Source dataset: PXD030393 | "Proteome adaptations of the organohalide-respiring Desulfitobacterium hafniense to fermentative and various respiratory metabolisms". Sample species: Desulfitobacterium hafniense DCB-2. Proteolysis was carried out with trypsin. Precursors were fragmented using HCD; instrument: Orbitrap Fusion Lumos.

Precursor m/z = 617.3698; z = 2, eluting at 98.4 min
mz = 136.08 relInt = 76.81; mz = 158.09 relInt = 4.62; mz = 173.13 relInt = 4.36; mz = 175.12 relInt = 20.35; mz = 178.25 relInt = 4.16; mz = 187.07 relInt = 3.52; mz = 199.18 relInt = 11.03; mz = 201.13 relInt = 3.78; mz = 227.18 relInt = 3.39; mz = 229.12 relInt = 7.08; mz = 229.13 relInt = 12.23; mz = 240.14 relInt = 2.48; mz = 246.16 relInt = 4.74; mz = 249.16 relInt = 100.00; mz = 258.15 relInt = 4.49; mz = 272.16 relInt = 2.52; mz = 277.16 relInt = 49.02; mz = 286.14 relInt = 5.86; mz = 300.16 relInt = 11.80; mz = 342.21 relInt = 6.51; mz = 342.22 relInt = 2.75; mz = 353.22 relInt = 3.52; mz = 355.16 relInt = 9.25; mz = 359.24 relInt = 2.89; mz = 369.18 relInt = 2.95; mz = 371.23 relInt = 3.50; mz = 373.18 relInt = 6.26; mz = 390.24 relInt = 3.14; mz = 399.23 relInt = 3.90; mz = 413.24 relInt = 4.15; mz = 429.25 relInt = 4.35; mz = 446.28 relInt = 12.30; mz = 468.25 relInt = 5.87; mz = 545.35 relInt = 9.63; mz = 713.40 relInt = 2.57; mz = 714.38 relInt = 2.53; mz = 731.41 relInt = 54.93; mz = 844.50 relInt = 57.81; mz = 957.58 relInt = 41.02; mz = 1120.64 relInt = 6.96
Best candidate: LYIIDAVSIAR, probability 99%
Modified residues: none; Molecular formula: C57H96N14O16; Calculated monoisotopic mass: 1232.7129 Da; Error: +9.9 ppm; Matched intensity: 96%; Cleavages seen: 9 of 10; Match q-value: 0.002; From protein: Pyruvate:ferredoxin oxidoreductase (Dhaf_0054, B8FY18); Location: 538-548; Organism: Desulfitobacterium hafniense; Order taken from the database: D5-A6
Annotated peaks:
mz,ion
249.16,a2
136.08,immonium Y
844.50,y8
731.41,y7
277.16,b2
957.58,y9
175.12,y1
446.28,y4
229.13,y2-17
300.16,int. IDA
199.18,int. II-28
545.35,y5
229.12,int. ID
1120.64,y10
342.21,int. IID
373.18,int. DAVS
286.14,int. DAV
246.16,y2
158.09,y1-17
258.15,int. AVS
173.13,int. SI-28
429.25,y4-17
413.24,int. IIDA
399.23,int. IDAV
201.13,int. SI
187.07,int. DA
371.23,int. AVSI
227.18,int. II
390.24,b3
359.24,y3
342.22,y3-17
713.40,y7-18
714.38,y7-17
272.16,int. SIA
240.14,int. AVS-18